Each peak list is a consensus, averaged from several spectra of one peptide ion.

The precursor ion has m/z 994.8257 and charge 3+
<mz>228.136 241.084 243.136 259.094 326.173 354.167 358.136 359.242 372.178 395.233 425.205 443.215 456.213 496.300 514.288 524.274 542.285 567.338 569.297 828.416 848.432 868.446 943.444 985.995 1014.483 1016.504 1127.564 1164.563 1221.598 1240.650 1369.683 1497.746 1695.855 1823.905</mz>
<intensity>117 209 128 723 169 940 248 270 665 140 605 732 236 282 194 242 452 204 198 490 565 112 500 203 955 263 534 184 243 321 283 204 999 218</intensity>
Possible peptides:
* EELAVINDQFGAPTGAELLADC[+57.0215]TAHAIR	confident, 99%
Mods: carbamidomethylation on C22
Theoretical neutral mass: 2981.4553 Da
Cleavages seen: 18 of 27
Annotated peaks: 359.242 y3, 496.300 y4, 567.338 y5, 828.416 y7, 943.444 y8, 1014.483 y9, 1127.564 y10, 1240.650 y11, 1369.683 y12, 1497.746 y14, 1695.855 y16, 848.432 y16++, 1823.905 y18, 985.995 y19++, 1164.563 y22++, 259.094 b2, 372.178 b3, 443.215 b4, 542.285 b5, 241.084 b2-H2O, 354.167 b3-H2O, 425.205 b4-H2O, 524.274 b5-H2O, 514.288 a5, 228.136 int(IN), 243.136 int(EL), 358.136 int(NDQ), 456.213 int(PTGAE), 569.297 int(PTGAEL)

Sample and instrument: Biological source: Escherichia coli. These are HCD spectra.